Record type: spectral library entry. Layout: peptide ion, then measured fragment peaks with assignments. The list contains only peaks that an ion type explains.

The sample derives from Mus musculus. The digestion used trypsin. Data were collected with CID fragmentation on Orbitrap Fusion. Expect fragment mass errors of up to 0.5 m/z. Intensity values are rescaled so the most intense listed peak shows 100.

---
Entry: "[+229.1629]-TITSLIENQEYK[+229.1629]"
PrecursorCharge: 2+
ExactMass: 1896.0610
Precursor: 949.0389
msms:
  331.3: 38  # b1
  376.4: 31  # y1
  444.4: 30  # b2
  539.5: 76  # y2
  540.5: 30  # y2 isotope
  545.6: 40  # b3
  632.6: 56  # b4
  633.6: 26  # b4 isotope
  668.6: 48  # y3
  727.5: 27  # y10++ or b5-H2O
  745.7: 91  # b5
  746.7: 53  # b5 isotope
  796.6: 24  # y4
  858.7: 100  # b6
  910.6: 83  # y5
  987.8: 54  # b7
  1039.7: 100  # y6
  1152.8: 57  # y7
  1265.9: 36  # y8
  1353.0: 45  # y9
  1359.0: 28  # b10
  1453.9: 44  # y10
Probability: 0.99

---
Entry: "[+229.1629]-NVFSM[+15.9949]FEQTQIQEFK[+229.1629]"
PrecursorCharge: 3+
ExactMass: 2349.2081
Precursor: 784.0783
msms:
  376.4: 58  # y1
  443.4: 7  # b2
  447.4: 6  # y5++
  523.5: 71  # y2
  550.9: 16  # b7++
  562.0: 8  # y7++
  590.5: 19  # b3
  614.9: 8  # b8++
  652.5: 39  # y3
  656.5: 14  # b9-H2O++
  665.4: 66  # b9++
  720.5: 41  # b10-H2O++
  729.5: 32  # b10++
  824.5: 18  # b5
  850.1: 11  # b12++
  875.6: 6  # y5-H2O
  881.4: 6  # y12++
  893.7: 38  # y5
  905.7: 26  # b13-H2O++
  914.6: 100  # b13++
  971.5: 16  # b6
  979.3: 9  # b14-H2O++
  988.0: 57  # b14++
  1021.7: 14  # y6
  1100.7: 30  # b7
  1122.7: 8  # y7
  1228.7: 18  # b8
  1329.7: 11  # b9
  1457.9: 10  # b10
  1570.8: 25  # b11
Probability: 0.99

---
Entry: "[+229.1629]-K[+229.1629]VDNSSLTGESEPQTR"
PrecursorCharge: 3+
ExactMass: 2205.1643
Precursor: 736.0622
msms:
  401.3: 100  # b3++
  458.4: 13  # b4++
  501.5: 69  # y4
  545.4: 50  # b6++
  601.9: 45  # b7++
  612.4: 14  # y5-H2O
  630.6: 18  # y5
  643.6: 22  # b8-H2O++
  646.7: 8  # y12++
  652.5: 27  # b8++
  672.2: 13  # b9-H2O++
  681.0: 17  # b9++
  717.5: 51  # y6
  718.5: 13  # y6 isotope
  745.5: 24  # b10++
  789.0: 15  # b11++
  846.5: 7  # y7
  853.5: 76  # b12++
  903.6: 45  # y8
  915.8: 16  # b4
  986.7: 7  # y9-H2O
  1002.6: 13  # b5
  1004.6: 52  # y9
  1005.4: 11  # y9 isotope
  1016.7: 13  # b15++
  1117.7: 11  # y10
  1405.8: 35  # y13
Probability: 0.99